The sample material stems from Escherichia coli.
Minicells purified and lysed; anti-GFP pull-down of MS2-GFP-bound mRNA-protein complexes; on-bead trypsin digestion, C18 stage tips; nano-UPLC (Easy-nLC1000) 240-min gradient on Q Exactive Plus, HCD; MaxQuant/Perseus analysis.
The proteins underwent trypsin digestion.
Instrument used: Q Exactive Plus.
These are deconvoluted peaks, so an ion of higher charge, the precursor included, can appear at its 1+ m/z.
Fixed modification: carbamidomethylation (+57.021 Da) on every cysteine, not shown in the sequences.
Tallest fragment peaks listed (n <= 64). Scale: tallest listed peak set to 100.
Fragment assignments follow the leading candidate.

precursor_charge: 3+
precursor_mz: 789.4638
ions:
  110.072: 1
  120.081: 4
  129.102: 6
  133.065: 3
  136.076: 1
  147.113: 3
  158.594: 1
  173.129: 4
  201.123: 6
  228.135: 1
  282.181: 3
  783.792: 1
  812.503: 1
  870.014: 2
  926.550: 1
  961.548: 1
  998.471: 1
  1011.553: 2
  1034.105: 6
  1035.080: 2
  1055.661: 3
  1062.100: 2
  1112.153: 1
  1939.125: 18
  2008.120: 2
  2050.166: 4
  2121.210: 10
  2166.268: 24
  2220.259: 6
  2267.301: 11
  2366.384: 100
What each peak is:
147.113  y1 +K
1055.661  y9
812.503  y14 2+
870.014  y15 2+ +D
926.550  y16 2+ +L
1939.125  y17 +S
1034.105  y18 2+ +Q
2166.268  y19 +V
2267.301  y20 +T
201.123  b2 +VT
2008.120  b18
2121.210  b19 +L
2220.259  b20 +V
129.102  y1-H2O
961.548  y17-NH3 2+
2050.166  y18-NH3
282.181  b3-H2O
173.129  a2
783.792  prec-NH3 3+
2366.384  prec
228.135  internal VQ
Call: VTVQSLDVVRVDAERNLLLVK
Probability: 99%
Formula: C104H184N30O32; Calculated monoisotopic mass: 2365.3693 Da; Precursor error: +0.1 ppm; Intensity explained: 92%; Bonds covered: 11 of 20; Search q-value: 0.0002; From protein: Large ribosomal subunit protein uL3 (rplC, P60440); Position in protein: 170-190; Organism: Escherichia coli; Precursor neutral mass: 2365.370 Da